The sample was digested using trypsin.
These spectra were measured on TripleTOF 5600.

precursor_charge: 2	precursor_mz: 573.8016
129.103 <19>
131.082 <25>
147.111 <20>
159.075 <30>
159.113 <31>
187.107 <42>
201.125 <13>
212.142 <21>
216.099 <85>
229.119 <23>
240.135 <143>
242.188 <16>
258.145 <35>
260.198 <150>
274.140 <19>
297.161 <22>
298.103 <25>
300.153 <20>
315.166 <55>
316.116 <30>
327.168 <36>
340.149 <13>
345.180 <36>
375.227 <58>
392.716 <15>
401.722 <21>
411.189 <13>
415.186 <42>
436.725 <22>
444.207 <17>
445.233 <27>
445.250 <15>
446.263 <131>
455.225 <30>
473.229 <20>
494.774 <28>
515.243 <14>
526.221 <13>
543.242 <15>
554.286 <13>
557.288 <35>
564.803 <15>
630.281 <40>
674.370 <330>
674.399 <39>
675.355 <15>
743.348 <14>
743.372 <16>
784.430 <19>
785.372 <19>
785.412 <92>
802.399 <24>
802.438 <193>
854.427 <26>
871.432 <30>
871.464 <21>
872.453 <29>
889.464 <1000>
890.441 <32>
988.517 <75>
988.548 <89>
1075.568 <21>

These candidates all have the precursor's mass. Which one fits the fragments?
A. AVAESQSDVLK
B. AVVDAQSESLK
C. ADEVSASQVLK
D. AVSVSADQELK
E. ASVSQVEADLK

E

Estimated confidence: 0.99
Peak identities: y1-H2O at 129.103; a2 at 131.082; y1 at 147.111; b2 at 159.075; int(SV-CO) at 159.113; int(SV) at 187.107; int(VE-CO) at 201.125; int(SQ) at 216.099; int(VE) at 229.119; b3-H2O at 240.135; y2-H2O at 242.188; b3 at 258.145; y2 at 260.198; int(SVS) at 274.140; int(EAD-H2O) at 298.103; int(VSQ) at 315.166; int(EAD) at 316.116; b4-H2O at 327.168; b4 at 345.180; y3 at 375.227; y7-H2O++ at 392.716; y7++ at 401.722; int(VEAD) at 415.186; y8-NH3++ at 436.725; int(SQVE) at 444.207; y8++ at 445.233; y4 at 446.263; b5-H2O at 455.225; b5 at 473.229; y9++ at 494.774; b6-H2O at 554.286; y5-H2O at 557.288; precursor-H2O++ at 564.803; y6 at 674.370; y7-H2O at 784.430; y7-NH3 at 785.412; y7 at 802.438; y8-H2O at 871.464; y8-NH3 at 872.453; y8 at 889.464; y9 at 988.517; y10 at 1075.568